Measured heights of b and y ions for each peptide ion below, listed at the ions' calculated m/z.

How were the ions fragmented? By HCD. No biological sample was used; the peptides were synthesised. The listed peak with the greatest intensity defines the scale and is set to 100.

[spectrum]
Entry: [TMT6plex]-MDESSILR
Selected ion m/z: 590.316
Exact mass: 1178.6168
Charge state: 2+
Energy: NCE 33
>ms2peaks
[175.119,100.00] [y1]
[288.203,8.00] [y2]
[361.211,14.00] [b1]
[476.238,56.01] [b2]
[488.319,2.00] [y4]
[575.351,33.01] [y5]
[605.280,23.00] [b3]
[692.312,16.00] [b4]
[704.394,56.98] [y6]
[779.344,81.01] [b5]
[819.421,31.01] [y7]
[892.428,74.02] [b6]
[1005.512,42.99] [b7]

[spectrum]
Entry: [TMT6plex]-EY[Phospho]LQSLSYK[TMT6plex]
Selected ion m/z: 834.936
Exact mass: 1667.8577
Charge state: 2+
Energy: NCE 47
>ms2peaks
[359.213,100.00] [b1]
[376.276,40.99] [y1]
[539.339,18.99] [y2]
[602.242,48.00] [b2]
[626.371,23.00] [y3]
[715.327,22.00] [b3]
[739.455,7.00] [y4]
[826.487,6.00] [y5]
[843.385,18.99] [b4]
[930.417,4.00] [b5]
[954.546,3.00] [y6]

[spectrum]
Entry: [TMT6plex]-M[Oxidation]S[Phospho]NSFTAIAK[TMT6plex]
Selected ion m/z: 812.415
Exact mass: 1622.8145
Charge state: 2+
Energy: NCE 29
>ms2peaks
[376.276,100.00] [y1]
[377.206,24.00] [b1]
[447.313,100.00] [y2]
[544.204,12.00] [b2]
[560.397,36.01] [y3]
[631.434,54.98] [y4]
[732.482,52.98] [y5]
[879.550,43.99] [y6]
[966.582,33.01] [y7]
[1080.625,54.00] [y8]
[1247.623,12.00] [y9]
[1248.553,9.00] [b9]

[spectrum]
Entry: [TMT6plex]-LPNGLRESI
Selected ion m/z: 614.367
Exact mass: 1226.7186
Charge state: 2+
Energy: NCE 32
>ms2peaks
[132.102,3.00] [y1]
[219.134,8.00] [y2]
[343.254,100.00] [b1]
[348.177,1.00] [y3]
[440.307,1.00] [b2]
[440.782,21.00] [b6++]
[443.243,4.00] [y8++]
[504.278,2.00] [y4]
[505.303,11.00] [b7++]
[548.819,12.00] [b8++]
[554.350,5.00] [b3]
[611.371,11.00] [b4]
[617.362,1.00] [y5]
[674.383,8.00] [y6]
[724.456,11.00] [b5]
[788.426,3.00] [y7]
[885.479,87.99] [y8]

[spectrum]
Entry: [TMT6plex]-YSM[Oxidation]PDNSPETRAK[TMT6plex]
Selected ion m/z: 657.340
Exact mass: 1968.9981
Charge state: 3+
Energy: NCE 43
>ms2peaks
[302.211,11.00] [y3++]
[352.734,100.00] [y4++]
[376.276,52.98] [y1]
[393.234,74.02] [b1]
[447.313,73.00] [y2]
[465.782,26.00] [y6++]
[480.266,72.02] [b2]
[509.298,17.00] [y7++]
[566.320,100.00] [y8++]
[603.414,5.00] [y3]
[623.833,5.00] [y9++]
[627.301,18.99] [b3]
[672.359,48.00] [y10++]
[704.462,13.00] [y4]
[930.557,13.00] [y6]
[1017.589,6.00] [y7]
[1131.632,8.00] [y8]
[1343.712,7.00] [y10]

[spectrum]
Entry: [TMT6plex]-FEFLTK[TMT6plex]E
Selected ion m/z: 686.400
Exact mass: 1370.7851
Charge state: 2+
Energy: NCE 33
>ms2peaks
[377.239,50.98] [b1]
[505.318,27.00] [y2]
[506.281,72.02] [b2]
[606.366,54.00] [y3]
[612.873,100.00] [b6++]
[653.350,45.00] [b3]
[719.450,38.99] [y4]
[766.434,41.99] [b4]
[866.518,52.00] [y5]
[867.481,35.01] [b5]
[995.561,54.00] [y6]

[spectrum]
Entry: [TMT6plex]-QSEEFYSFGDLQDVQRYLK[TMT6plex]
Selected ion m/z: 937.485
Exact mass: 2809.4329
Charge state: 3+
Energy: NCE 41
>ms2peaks
[120.081,50.00] [imm. F]
[358.229,77.00] [b1]
[376.276,93.99] [y1]
[404.766,6.00] [y4++]
[445.261,32.01] [b2]
[468.795,5.00] [y5++]
[489.360,42.99] [y2]
[518.329,79.00] [y6++]
[574.303,50.98] [b3]
[575.843,8.00] [y7++]
[639.872,7.00] [y8++]
[652.423,42.99] [y3]
[696.414,62.01] [y9++]
[703.346,100.00] [b4]
[782.438,5.00] [y11++]
[850.414,66.99] [b5]
[855.972,4.00] [y12++]
[899.488,5.00] [y13++]
[936.583,7.00] [y5]
[981.020,4.00] [y14++]
[1013.478,29.00] [b6]
[1035.651,17.00] [y6]
[1100.510,18.01] [b7]
[1150.678,4.00] [y7]
[1247.578,5.00] [b8]
[1278.737,5.00] [y8]
[1391.821,11.00] [y9]
[1419.627,12.00] [b10]

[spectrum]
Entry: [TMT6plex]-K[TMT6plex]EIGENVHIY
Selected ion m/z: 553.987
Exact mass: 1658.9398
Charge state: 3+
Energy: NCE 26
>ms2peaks
[182.081,1.28] [y1]
[295.165,8.98] [y2]
[358.739,1.28] [b2++]
[432.224,3.85] [y3]
[508.313,3.85] [b5++]
[565.335,26.93] [b6++]
[614.869,100.00] [b7++]
[683.398,37.19] [b8++]
[1228.730,1.28] [b7]

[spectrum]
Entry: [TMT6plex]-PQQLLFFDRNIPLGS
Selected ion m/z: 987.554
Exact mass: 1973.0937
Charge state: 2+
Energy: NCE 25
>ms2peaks
[373.208,58.01] [y4]
[455.282,9.00] [b2]
[486.292,4.00] [y5]
[583.340,12.00] [b3]
[687.890,8.00] [b9++]
[696.424,21.00] [b4]
[744.912,18.01] [b10++]
[756.436,58.98] [y7]
[801.454,100.00] [b11++]
[809.508,18.99] [b5]
[849.980,8.00] [b12++]
[871.463,6.00] [y8]
[906.522,32.01] [b13++]
[935.033,31.01] [b14++]
[956.577,17.00] [b6]
[1018.532,9.00] [y9]
[1103.645,5.00] [b7]
[1165.600,10.00] [y10]
[1218.672,27.00] [b8]
[1278.684,8.00] [y11]
[1391.768,4.00] [y12]
[1601.900,9.00] [b11]

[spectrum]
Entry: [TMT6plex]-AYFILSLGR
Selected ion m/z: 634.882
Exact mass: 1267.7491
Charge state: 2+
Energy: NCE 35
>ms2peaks
[175.119,91.02] [y1]
[232.140,15.00] [y2]
[301.207,96.00] [b1]
[345.224,11.00] [y3]
[432.257,24.00] [y4]
[464.271,52.00] [b2]
[545.341,29.00] [y5]
[611.339,89.99] [b3]
[658.425,31.01] [y6]
[724.423,100.00] [b4]
[805.493,39.99] [y7]
[837.507,56.01] [b5]
[924.539,46.00] [b6]
[968.556,66.02] [y8]
[1037.623,6.00] [b7]
[1094.645,17.00] [b8]

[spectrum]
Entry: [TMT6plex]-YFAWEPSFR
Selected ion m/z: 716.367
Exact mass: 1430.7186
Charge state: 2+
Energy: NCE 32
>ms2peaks
[175.119,27.00] [y1]
[322.187,4.00] [y2]
[393.234,36.01] [b1]
[506.272,95.02] [y4]
[540.302,22.00] [b2]
[611.339,34.01] [b3]
[635.315,3.00] [y5]
[797.418,31.01] [b4]
[821.394,15.00] [y6]
[892.431,22.00] [y7]
[926.461,100.00] [b5]
[1039.500,39.99] [y8]
[1110.546,6.00] [b7]

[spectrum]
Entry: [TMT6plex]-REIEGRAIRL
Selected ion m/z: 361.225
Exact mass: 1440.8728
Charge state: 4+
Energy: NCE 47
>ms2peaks
[132.102,9.00] [y1]
[193.639,79.00] [b1++]
[229.154,18.99] [y6+++]
[258.161,68.02] [b2++]
[288.203,100.00] [y2]
[314.703,14.00] [b3++]
[324.193,31.01] [b6+++]
[343.227,10.00] [y6++]
[379.224,21.00] [b4++]
[386.271,6.00] [b1]
[401.287,21.00] [y3]
[407.748,33.01] [y7++]
[472.324,22.00] [y4]
[515.314,8.00] [b2]
[757.441,1.00] [b4]
[814.462,3.00] [b5]

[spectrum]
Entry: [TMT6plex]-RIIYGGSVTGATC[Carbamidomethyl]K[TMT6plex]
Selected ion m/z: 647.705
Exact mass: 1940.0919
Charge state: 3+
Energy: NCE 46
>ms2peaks
[193.639,16.00] [b1++]
[250.181,7.00] [b2++]
[268.657,10.00] [y2++]
[306.723,7.00] [b3++]
[319.181,4.00] [y3++]
[376.276,100.00] [y1]
[386.271,36.01] [b1]
[388.255,4.00] [b4++]
[416.766,15.00] [b5++]
[445.276,34.01] [b6++]
[488.793,49.00] [b7++]
[499.355,7.00] [b2]
[536.306,81.01] [y2]
[538.327,12.00] [b8++]
[588.851,6.00] [b9++]
[612.439,7.00] [b3]
[617.361,7.00] [b10++]
[637.354,42.99] [y3]
[708.391,11.00] [y4]
[765.413,29.00] [y5]
[775.503,5.00] [b4]
[832.524,7.00] [b5]
[866.460,13.00] [y6]
[889.546,12.00] [b6]
[976.578,22.00] [b7]
[1075.646,3.00] [b8]